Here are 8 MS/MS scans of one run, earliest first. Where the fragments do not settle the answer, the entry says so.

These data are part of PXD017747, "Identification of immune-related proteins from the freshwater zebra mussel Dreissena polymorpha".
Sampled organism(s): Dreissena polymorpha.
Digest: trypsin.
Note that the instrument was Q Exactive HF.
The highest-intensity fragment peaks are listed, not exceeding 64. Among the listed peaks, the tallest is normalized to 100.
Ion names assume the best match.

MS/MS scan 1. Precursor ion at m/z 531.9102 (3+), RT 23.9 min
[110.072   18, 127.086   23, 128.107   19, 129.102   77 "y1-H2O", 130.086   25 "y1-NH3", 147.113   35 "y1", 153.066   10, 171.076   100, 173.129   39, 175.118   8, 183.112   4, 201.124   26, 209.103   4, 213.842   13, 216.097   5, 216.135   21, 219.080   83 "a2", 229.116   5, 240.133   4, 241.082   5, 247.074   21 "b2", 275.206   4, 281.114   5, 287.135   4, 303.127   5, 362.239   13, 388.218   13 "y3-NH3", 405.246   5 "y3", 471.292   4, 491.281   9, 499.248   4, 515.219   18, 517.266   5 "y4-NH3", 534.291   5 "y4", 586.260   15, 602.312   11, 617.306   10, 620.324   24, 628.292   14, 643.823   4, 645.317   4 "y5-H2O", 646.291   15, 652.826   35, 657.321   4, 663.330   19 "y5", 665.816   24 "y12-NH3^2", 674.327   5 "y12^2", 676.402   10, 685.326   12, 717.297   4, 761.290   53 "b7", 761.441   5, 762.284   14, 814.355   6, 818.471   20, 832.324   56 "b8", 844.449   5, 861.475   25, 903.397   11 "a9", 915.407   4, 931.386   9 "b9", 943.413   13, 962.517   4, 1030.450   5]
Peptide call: DMAGRDDAVEESK[+43.0058]K (likely)

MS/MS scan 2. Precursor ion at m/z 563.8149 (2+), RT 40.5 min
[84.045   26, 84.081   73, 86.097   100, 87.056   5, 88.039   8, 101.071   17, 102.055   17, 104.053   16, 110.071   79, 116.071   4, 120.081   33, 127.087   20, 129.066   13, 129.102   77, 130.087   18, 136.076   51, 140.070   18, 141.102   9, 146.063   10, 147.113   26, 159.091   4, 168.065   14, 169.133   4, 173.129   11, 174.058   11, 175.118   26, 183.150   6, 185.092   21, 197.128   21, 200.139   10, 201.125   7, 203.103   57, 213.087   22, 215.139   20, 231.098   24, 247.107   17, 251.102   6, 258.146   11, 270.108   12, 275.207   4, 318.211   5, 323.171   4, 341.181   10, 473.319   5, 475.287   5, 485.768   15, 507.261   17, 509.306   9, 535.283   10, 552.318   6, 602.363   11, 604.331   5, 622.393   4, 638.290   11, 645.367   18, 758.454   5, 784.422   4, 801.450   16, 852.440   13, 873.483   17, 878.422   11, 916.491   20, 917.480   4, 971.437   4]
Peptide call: none found

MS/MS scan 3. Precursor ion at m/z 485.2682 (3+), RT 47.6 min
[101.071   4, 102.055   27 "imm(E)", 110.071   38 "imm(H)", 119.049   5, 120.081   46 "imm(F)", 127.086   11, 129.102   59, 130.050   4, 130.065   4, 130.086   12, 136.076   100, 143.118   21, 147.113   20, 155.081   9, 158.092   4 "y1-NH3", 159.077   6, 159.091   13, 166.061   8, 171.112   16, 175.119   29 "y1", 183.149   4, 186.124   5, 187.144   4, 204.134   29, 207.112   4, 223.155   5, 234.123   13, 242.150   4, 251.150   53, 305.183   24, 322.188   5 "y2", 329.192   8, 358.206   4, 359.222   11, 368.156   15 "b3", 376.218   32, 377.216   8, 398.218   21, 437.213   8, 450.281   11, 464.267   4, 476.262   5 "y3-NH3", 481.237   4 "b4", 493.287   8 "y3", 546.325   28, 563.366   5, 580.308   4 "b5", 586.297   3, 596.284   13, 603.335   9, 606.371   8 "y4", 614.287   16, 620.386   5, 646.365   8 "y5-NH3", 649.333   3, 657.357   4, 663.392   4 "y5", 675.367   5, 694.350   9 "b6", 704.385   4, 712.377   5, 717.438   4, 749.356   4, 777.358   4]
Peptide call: TEHLVNPGIK[+43.0058]FR (likely)

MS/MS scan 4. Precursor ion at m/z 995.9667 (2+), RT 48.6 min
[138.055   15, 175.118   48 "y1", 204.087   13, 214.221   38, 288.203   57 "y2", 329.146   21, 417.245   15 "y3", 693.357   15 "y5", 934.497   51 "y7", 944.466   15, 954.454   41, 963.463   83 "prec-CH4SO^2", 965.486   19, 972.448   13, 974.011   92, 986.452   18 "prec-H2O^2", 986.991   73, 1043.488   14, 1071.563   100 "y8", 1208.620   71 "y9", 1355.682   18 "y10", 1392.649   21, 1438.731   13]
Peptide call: EAESAM[+15.9949]FHHQLFEELR via the M+1 peak (near certain)

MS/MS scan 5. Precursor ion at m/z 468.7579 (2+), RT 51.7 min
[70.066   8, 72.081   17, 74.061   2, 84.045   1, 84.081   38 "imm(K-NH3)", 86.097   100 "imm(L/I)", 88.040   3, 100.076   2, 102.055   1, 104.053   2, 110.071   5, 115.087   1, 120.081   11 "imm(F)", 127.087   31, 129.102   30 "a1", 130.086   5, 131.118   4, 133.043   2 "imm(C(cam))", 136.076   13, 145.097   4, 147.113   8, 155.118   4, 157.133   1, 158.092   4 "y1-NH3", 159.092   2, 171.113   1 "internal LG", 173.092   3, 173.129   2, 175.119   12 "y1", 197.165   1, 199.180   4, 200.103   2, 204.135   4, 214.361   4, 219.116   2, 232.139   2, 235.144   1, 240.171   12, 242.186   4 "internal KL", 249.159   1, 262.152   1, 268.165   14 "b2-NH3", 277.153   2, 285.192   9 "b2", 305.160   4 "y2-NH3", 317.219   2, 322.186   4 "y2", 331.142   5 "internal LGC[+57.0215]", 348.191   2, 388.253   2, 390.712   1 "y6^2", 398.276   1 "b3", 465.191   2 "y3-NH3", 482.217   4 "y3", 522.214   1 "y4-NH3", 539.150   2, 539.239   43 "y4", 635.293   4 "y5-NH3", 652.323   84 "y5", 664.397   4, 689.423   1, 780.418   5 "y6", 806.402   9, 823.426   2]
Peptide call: [+43.0058]-LKLGC[+57.0215]FR (toss-up); alternatively LK[+43.0058]LGC[+57.0215]FR (long shot); alternatively IK[+43.0058]IGC[+57.0215]FR (long shot)

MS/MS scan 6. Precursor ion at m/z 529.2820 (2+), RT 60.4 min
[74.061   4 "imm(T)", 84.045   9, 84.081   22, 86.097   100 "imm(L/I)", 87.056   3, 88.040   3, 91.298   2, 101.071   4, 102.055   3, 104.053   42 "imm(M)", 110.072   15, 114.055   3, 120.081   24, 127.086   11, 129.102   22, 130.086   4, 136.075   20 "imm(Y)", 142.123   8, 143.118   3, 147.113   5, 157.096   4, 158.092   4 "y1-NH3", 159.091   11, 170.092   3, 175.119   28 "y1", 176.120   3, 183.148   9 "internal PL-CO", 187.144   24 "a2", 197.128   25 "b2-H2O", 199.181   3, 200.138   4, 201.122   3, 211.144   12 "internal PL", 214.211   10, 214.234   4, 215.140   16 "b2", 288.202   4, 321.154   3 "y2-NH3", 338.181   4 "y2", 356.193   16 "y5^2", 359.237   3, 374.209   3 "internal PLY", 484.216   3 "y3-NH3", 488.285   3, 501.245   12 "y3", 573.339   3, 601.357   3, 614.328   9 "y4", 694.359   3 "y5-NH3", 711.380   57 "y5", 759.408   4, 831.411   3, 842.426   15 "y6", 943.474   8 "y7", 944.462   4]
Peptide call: ITMPLYYR via the M+1 peak (near certain)

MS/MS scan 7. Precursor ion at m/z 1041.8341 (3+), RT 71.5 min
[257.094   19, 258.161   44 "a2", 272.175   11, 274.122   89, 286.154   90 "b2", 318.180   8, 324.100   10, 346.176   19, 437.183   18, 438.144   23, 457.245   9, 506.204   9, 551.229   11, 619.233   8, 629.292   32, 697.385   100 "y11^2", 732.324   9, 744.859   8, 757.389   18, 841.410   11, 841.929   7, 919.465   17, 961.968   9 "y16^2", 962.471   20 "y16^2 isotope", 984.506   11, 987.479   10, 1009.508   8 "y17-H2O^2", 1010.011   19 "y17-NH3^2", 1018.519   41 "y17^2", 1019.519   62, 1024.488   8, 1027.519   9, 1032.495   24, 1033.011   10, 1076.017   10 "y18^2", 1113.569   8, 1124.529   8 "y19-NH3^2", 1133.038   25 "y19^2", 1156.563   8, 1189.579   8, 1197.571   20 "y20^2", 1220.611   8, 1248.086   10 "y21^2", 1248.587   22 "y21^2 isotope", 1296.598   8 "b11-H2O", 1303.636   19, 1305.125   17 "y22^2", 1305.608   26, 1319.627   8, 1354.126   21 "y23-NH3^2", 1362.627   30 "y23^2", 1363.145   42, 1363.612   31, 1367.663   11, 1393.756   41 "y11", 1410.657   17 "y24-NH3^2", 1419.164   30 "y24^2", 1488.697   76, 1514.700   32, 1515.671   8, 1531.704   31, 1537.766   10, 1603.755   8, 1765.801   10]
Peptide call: VWLDNTENDLNQGDDHRFSLLHWAAR via the M+1 peak (very likely)

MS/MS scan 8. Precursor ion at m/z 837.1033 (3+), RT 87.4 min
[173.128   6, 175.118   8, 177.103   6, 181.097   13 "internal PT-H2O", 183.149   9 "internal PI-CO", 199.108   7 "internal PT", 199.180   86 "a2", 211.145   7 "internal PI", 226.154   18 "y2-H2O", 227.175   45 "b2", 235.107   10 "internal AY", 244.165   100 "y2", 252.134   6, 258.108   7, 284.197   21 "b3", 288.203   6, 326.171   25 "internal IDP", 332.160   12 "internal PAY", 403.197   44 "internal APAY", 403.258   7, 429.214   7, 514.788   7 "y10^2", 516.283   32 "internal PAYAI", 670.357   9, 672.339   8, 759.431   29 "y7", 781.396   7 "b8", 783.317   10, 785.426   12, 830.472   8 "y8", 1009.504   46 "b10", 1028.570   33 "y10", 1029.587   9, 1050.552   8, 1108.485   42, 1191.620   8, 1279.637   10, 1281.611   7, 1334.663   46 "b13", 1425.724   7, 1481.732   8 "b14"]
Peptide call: ILGFADAAIDPIDFPTAPAYAIPK + a sodium ion in place of a proton (+21.982 Da) (site open) (toss-up)